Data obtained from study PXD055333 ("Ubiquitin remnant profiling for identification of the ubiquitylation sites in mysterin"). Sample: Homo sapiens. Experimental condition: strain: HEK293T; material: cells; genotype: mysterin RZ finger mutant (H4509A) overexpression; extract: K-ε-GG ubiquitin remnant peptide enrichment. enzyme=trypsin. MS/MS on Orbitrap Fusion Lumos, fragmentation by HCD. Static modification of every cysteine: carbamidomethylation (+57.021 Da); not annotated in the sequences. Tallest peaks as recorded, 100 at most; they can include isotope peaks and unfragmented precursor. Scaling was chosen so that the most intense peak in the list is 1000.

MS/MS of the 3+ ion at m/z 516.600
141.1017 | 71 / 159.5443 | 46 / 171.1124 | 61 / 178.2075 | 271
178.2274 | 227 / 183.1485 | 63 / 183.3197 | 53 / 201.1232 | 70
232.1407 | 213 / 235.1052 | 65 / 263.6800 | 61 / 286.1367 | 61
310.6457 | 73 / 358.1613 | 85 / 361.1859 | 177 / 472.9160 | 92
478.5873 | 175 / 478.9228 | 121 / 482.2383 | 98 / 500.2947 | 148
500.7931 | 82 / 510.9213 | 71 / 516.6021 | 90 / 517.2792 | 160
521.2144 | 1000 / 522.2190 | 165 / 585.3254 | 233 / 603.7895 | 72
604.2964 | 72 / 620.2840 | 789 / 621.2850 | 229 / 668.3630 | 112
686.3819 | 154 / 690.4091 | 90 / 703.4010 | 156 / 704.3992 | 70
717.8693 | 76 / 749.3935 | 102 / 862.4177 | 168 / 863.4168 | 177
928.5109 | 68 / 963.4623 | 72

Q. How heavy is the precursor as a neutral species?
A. Using (m/z − 1.00728) × 3, the mass is 1546.778 Da.

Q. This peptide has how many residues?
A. 12 residues in total.

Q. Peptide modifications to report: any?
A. Yes. Modification entry: a diglycine remnant of ubiquitin on K7.

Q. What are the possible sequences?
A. KVEEVTK[GG]VCEGR
Conf.: confident, 99%

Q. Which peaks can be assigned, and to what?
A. 201.12 (int. VT) | 232.14 (y2) | 310.65 (y5++) | 358.16 (int. VEE) | 361.19 (y3) | 482.24 (y7++) | 510.92 (prec-NH3+++) | 516.60 (prec+++) | 521.21 (y4) | 522.22 (y4 13C) | 585.33 (b5) | 620.28 (y5) | 621.29 (y5 13C) | 668.36 (b6-H2O) | 862.42 (y6) | 863.42 (y6 13C) | 928.51 (b7) | 963.46 (y7)

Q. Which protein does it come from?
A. Nuclear pore glycoprotein p62 (NUP62, P37198), residues 498 to 509.

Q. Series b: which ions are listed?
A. b5 and b7.

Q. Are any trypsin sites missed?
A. 1 skipped, after K1.

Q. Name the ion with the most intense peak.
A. The ion y4 gives the peak at m/z 521.2144; it corresponds to the last 4 residues (CEGR), charge 1+.